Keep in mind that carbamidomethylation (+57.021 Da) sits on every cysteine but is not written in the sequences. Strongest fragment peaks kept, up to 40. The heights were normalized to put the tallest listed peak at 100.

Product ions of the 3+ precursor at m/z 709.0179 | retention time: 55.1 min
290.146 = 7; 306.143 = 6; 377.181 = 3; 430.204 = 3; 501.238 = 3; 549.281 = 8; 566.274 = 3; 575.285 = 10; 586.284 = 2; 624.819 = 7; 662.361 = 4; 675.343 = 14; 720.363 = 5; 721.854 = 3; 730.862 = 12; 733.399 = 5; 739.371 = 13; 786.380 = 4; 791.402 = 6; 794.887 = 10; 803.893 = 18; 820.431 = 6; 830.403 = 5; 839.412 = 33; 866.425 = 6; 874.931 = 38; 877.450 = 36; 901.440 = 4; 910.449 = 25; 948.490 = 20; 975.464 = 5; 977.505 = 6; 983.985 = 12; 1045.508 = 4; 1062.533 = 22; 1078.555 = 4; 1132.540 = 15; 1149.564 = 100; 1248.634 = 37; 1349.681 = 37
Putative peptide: SAFAAAEQTVSNAGSAIMKN(deam)R, probability 99%
Monoisotopic mass: 2124.0270 Da | Explained intensity: 94% | Cleavages seen: 17 of 20 | Neutral mass: 2124.032 Da | Residues the ladder does not order: S1-A2, M18-K19, N20-R21
Peaks accounted for: 290.146 (y2), 306.143 (b3), 377.181 (b4), 430.204 (b5-H2O), 501.238 (b6-H2O), 549.281 (y4), 575.285 (y11(2+)), 624.819 (y12(2+)), 662.361 (y5), 675.343 (y13(2+)), 730.862 (y14-NH3(2+)), 733.399 (y6), 739.371 (y14(2+)), 794.887 (y15-H2O(2+)), 803.893 (y15(2+)), 820.431 (y7), 830.403 (y16-H2O(2+)), 839.412 (y16(2+)), 866.425 (y17-NH3(2+)), 874.931 (y17(2+)), 877.450 (y8), 901.440 (y18-H2O(2+)), 910.449 (y18(2+)), 948.490 (y9), 975.464 (y19-NH3(2+)), 983.985 (y19(2+)), 1062.533 (y10), 1132.540 (y11-NH3), 1149.564 (y11), 1248.634 (y12), 1349.681 (y13)

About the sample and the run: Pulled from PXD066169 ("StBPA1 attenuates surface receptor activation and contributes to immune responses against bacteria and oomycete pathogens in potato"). Derived from Solanum tuberosum. The study examines how the potato immune regulator StBPA1 controls pattern-recognition receptor signalling and resistance to bacterial wilt and late blight. This run is an in vitro kinase assay in which recombinant GST-StBPA was incubated with the MBP-StBAK1 kinase domain, and phosphorylation sites on StBPA were mapped by LC-MS/MS. GST-StBPA incubated with MBP-StBAK1 kinase domain (30°C, 40 min); FASP digestion with DTT/IAM and trypsin; nanoAcquity nanoLC on a C18 column with a 65 min gradient; Q Exactive, data-dependent top-10 MS/MS. Recorded for this sample: material: recombinant protein (GST-StBPA) in vitro kinase reaction; treatment: MBP-StBAK1 kinase domain. Proteolytic enzyme: trypsin. What were the spectra measured on? Q Exactive.